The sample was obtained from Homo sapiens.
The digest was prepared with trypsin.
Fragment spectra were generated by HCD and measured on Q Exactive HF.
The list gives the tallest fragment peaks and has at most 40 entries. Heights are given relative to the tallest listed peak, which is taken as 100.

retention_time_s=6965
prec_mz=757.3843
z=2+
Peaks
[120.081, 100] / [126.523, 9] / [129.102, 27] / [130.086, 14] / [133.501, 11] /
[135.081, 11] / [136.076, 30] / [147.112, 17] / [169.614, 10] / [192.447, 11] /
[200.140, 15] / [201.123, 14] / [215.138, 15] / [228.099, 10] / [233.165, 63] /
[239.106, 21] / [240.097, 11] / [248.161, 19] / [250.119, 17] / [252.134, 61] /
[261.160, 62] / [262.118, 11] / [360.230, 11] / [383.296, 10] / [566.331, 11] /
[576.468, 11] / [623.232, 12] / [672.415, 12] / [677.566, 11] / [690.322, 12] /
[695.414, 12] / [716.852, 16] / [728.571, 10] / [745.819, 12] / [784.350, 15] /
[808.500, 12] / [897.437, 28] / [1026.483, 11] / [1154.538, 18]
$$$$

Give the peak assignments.
147.112,y1 +K
248.161,y2 +T
784.350,y6
897.437,y7 +L
1154.538,y9 +EQ
261.160,b2 +LF
360.230,b3 +V
129.102,y1-H2O
130.086,y1-NH3
233.165,a2
120.081,imm. F

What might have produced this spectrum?
LFVEQLEEFMTK (99%)

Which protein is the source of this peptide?
Conserved oligomeric Golgi complex subunit 3 (COG3, Q96JB2), residues 707 to 718.